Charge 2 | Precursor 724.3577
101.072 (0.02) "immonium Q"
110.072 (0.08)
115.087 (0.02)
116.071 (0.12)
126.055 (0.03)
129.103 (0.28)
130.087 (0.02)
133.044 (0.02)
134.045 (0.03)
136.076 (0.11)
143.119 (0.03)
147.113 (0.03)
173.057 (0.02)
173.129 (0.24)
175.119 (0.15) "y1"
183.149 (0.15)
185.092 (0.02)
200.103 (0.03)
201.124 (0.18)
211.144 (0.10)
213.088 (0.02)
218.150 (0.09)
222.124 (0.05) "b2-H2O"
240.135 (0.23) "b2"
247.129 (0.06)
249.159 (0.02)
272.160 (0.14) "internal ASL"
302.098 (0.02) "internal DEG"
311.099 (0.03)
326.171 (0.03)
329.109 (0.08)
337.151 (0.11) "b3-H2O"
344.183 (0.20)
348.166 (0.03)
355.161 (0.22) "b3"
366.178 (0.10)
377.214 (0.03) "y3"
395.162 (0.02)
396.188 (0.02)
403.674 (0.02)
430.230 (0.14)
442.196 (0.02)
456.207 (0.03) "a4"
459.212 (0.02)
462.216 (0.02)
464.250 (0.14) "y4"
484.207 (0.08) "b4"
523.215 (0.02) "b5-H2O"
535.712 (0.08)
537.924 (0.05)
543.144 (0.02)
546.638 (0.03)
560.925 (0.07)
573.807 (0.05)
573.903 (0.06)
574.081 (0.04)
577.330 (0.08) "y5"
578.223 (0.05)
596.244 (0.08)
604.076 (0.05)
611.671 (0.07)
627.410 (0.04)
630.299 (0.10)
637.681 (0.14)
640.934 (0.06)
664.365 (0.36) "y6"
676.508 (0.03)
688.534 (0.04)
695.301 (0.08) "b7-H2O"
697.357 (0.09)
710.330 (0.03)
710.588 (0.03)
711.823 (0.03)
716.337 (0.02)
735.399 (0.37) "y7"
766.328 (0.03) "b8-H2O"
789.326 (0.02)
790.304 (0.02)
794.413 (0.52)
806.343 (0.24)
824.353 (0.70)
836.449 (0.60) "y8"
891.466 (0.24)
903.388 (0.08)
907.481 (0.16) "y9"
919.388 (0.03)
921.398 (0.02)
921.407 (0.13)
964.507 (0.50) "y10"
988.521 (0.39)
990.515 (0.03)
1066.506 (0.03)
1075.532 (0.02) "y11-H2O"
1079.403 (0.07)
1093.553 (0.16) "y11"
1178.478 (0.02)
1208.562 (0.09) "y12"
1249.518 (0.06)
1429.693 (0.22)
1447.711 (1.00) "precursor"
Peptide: [Gln->pyro-Glu]-QKDEGATASLSTTR - 99%
PTMs: cyclisation to pyroglutamate on the N-terminus; Chemical formula: C58H98N18O25; Theoretical neutral mass: 1446.6951 Da; Mass error: +4.0 ppm; Intensity explained: 42%; Backbone bonds with an ion: 11 of 13; Species: Trypanosoma brucei; Precursor neutral mass: 1446.701 Da

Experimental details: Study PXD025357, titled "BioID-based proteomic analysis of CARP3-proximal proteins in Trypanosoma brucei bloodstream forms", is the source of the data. Material from Trypanosoma brucei was analysed. Recorded for this sample: material: cells; time: bloodstream form. For digestion, trypsin was used. Analysis was carried out on Q Exactive. Where isotope peaks gave a fragment's charge, it was converted to its singly charged m/z.